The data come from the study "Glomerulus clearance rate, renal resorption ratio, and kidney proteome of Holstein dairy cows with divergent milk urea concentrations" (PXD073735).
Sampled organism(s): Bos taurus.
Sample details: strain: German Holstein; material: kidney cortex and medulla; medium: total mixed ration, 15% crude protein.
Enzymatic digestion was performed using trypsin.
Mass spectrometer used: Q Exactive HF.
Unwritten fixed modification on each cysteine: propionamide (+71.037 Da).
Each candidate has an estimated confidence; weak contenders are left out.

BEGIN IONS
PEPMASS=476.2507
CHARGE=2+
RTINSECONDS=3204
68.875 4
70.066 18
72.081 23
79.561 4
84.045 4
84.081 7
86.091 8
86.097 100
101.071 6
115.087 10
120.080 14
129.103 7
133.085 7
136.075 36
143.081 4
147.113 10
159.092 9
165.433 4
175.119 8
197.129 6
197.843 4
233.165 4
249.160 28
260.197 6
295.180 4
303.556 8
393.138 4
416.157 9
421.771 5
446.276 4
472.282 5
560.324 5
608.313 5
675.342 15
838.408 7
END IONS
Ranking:
1. LYDNWIK (strong)
2. LYNDLWK (very weak)
PTMs: none; Elemental formula: C46H66N10O12; Monoisotopic mass: 950.4862 Da; Share of listed intensity explained: 62%; Backbone bonds with an ion: 6 of 6; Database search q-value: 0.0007; Order not fixed by the main ion series: none
Fragment matches, assuming the first: 84.08: imm(K-NH3) | 86.10: imm(L/I) | 129.10: y1-H2O+ | 136.08: imm(Y) | 147.11: y1+ | 159.09: imm(W) | 249.16: a2+ | 260.20: y2+ | 393.14: internal YDN | 416.16: internal DNW | 446.28: y3+ | 560.32: y4+ | 675.34: y5+ | 838.41: y6+